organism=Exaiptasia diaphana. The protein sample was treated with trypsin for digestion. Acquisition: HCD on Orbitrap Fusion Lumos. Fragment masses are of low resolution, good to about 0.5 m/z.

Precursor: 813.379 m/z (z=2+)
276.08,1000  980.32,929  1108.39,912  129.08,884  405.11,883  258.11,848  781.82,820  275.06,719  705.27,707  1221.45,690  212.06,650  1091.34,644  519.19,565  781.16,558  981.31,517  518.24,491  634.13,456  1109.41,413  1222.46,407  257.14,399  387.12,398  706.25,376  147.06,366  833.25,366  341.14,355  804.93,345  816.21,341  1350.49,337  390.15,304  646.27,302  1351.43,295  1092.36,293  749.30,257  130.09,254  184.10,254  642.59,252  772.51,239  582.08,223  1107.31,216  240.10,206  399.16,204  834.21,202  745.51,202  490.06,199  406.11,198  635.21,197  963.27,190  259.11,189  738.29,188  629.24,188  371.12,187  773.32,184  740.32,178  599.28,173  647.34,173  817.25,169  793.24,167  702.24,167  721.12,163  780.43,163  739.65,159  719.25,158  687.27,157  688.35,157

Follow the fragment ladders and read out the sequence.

Neutral mass 1624.743 Da (precursor m/z 813.379, 2+).

From a start of water plus a proton (19.018), the y ions read from the C-terminal end:
y1 147.06: +128.04 = K/Q
y2 275.06: +128.00 = K/Q
y3 390.15: +115.09 = D
y4 519.19: +129.04 = E
y5 634.13: +114.94 = D
y6 705.27: +71.14 = A
y7 833.25: +127.98 = K/Q
y8 980.32: +147.07 = F
y9 1108.39: +128.07 = K/Q
y10 1221.45: +113.06 = L/I
y11 1350.49: +129.04 = E
End of the y ladder to MH+: 275.26 = possibly C(+57.02) + D, or F + K/Q, or K/Q + M(+15.99)

Stepping through the b ions from the N-terminus, beginning from a proton (1.007):
b2 276.08: +275.07 = possibly C(+57.02) + D, or F + K/Q, or K/Q + M(+15.99)
b3 405.11: +129.03 = E
b4 518.24: +113.13 = L/I
b5 646.27: +128.03 = K/Q
b6 793.24: +146.97 = F
b? 1107.31: +314.07 = possibly K/Q + W

Result: [275.07 Da]EL(K/Q)F(K/Q)ADED(K/Q)(K/Q), incomplete where a mass is shown. Read L as L or I.

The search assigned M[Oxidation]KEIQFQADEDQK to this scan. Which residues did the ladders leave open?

M[Oxidation]K weighs 275.130, for the gap of 275.07.
Total: 1624.740 Da calculated, 1624.743 Da from the precursor.

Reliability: 0.99
Labelled peaks:
129.08: y1-H2O
147.06: y1
257.14: y2-H2O
258.11: b2-H2O or y2-NH3
275.06: y2
276.08: b2
387.12: b3-H2O
390.15: y3
405.11: b3
406.11: b3+i
518.24: b4
519.19: y4
629.24: b5-NH3
634.13: y5
635.21: y5+i
646.27: b5
687.27: y6-H2O
705.27: y6
706.25: y6+i
740.32: b12^2 or y12^2
793.24: b6
833.25: y7
834.21: y7+i
963.27: y8-NH3
980.32: y8
981.31: y8+i
1107.31: b9
1108.39: y9
1109.41: y9+i
1221.45: y10
1222.46: y10+i
1350.49: y11